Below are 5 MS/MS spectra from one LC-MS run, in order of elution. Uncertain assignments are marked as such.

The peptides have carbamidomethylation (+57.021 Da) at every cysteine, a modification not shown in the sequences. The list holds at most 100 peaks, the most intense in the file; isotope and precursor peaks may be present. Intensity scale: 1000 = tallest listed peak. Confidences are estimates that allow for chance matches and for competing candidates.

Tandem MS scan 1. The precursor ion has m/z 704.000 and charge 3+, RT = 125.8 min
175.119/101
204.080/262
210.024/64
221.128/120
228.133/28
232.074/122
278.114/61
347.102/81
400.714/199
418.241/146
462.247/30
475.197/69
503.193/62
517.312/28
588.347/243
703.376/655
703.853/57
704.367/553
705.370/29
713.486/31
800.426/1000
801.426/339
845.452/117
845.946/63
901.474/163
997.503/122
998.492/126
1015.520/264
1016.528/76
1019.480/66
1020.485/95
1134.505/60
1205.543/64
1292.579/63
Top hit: CADGVTTYNLNTPDAVAATR (prob. 0.99)
Matched intensity: 63%
Backbone bonds with an ion: 10 of 19
Protein match: Malonyl CoA-acyl carrier protein transacylase (fabD, Q88LL7)
Protein positions: 289-308
Organism: Pseudomonas putida
Precursor neutral mass: 2108.978 Da
Assignments: 800.43 y(8) | 801.43 y(8) M+1 | 1015.52 y(10) | 204.08 a(2) | 588.35 y(6) | 400.71 y(8)++ | 901.47 y(9) | 418.24 y(4) | 998.49 y(10)-NH3 | 232.07 b(2) | 997.50 y(10)-H2O | 175.12 y(1) | 347.10 b(3) | 1016.53 y(10) M+1 | 475.20 a(5) | 503.19 b(5) | 278.11 internal YN | 517.31 y(5) | 228.13 internal NL

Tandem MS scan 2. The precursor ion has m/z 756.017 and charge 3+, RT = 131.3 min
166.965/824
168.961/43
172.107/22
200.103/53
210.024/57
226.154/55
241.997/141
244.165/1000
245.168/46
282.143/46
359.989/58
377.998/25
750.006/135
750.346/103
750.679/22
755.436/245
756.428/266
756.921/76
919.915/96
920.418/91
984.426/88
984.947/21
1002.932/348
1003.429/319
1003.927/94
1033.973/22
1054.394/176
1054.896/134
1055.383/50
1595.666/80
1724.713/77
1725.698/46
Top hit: QAVESCEAFLEAERASEDPK (prob. 0.60)
Precursor neutral mass: 2265.029 Da
Assignments: 244.17 y(2) | 1002.93 b(18)-H2O++ | 1003.43 b(18)-H2O++ M+1 | 750.01 precursor-H2O+++ | 750.35 precursor-H2O+++ M+1 | 919.92 y(16)++ | 1003.93 b(18)-H2O++ M+2 | 920.42 y(16)++ M+1 | 984.43 y(17)++ | 226.15 y(2)-H2O | 200.10 b(2) | 282.14 b(3)-NH3 | 245.17 y(2) M+1 | 172.11 a(2) | 750.68 precursor-H2O+++ M+2 | 1033.97 y(18)++

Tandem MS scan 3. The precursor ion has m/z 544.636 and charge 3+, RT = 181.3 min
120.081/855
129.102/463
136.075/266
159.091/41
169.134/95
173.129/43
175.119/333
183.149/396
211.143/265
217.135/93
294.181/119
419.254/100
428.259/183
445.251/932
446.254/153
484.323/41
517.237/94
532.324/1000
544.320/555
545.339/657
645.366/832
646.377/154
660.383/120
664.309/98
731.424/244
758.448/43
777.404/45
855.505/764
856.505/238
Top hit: MASQVFIPLTVGGGVR (prob. 0.90)
Matched intensity: 58%
Backbone bonds with an ion: 7 of 15
Protein match: Imidazole glycerol phosphate synthase subunit HisF (hisF, Q88R41)
Protein positions: 70-85
Organism: Pseudomonas putida
Precursor neutral mass: 1630.886 Da
Assignments: 445.25 y(5) | 120.08 immonium F | 645.37 y(7) | 855.51 y(9) | 183.15 internal IP-CO | 175.12 y(1) | 211.14 internal IP | 856.51 y(9) M+1 | 428.26 y(9)++ | 446.25 y(5) M+1 | 419.25 y(9)-H2O++ | 664.31 b(6) | 517.24 b(5) | 777.40 b(7) | 758.45 y(8)

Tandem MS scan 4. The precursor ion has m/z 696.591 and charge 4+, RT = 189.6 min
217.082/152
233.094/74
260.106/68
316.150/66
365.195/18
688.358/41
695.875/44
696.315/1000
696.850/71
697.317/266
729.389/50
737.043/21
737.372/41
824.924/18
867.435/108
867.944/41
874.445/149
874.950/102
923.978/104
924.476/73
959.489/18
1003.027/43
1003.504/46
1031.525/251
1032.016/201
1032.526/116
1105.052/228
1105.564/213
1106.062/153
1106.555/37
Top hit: VCSEVFGSAIVEFDKIDSAPEEKAR (prob. 0.90)
Matched intensity: 34%
Backbone bonds with an ion: 8 of 24
Protein match: Elongation factor Tu-A (tufA, Q88QP8)
Protein positions: 35-59
Organism: Pseudomonas putida
Precursor neutral mass: 2782.335 Da
Assignments: 1031.53 y(19)++ | 1105.05 y(20)++ | 217.08 internal SE | 867.44 y(15)++ | 923.98 y(16)++ | 924.48 y(16)++ M+1 | 260.11 b(2) | 316.15 internal SEV | 729.39 y(6) | 1003.03 y(18)++ | 867.94 y(15)++ M+1 | 737.37 y(20)+++ M+1 | 737.04 y(20)+++ | 365.20 y(6)++ | 959.49 y(17)++

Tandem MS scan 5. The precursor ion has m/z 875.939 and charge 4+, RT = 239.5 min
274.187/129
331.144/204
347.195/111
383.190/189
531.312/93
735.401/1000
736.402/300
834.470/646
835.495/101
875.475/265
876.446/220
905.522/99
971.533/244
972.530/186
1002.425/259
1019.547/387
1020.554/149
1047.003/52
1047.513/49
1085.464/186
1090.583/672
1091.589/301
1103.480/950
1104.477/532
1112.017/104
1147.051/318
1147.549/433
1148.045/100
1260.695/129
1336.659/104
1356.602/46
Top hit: TPGHPEYGYTPGVETTTGPLGQGIANAVGFALAEK (prob. 0.90)
Matched intensity: 72%
Backbone bonds with an ion: 11 of 34
Protein match: Transketolase (tktA, Q88D62)
Protein positions: 97-131
Organism: Pseudomonas putida
Precursor neutral mass: 3499.727 Da
Assignments: 735.40 y(7) | 1103.48 b(10) | 1090.58 y(11) | 834.47 y(8) | 1104.48 b(10) M+1 | 1019.55 y(10) | 1091.59 y(11) M+1 | 736.40 y(7) M+1 | 1002.43 b(9) | 383.19 internal PGVE | 1085.46 b(10)-H2O | 1020.55 y(10) M+1 | 1260.70 y(13) | 347.20 y(3) | 1112.02 b(22)-H2O++ | 905.52 y(9) | 531.31 y(5) | 1356.60 b(13)

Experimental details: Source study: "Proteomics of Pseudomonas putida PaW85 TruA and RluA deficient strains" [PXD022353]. Sampled organism(s): Pseudomonas putida KT2440. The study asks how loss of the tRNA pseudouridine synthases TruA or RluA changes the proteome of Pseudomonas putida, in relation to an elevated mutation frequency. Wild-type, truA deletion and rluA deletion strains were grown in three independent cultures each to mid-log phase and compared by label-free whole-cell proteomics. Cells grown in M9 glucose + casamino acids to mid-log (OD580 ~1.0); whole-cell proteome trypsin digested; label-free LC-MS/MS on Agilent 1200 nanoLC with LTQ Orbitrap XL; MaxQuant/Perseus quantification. Sample conditions: strain: PaW85 (KT2440 isogenic); material: whole cells; genotype: truA deletion; medium: M9 glucose + casamino acids; time: mid-log phase. Digestion enzyme: trypsin. Source instrument: LTQ Orbitrap XL.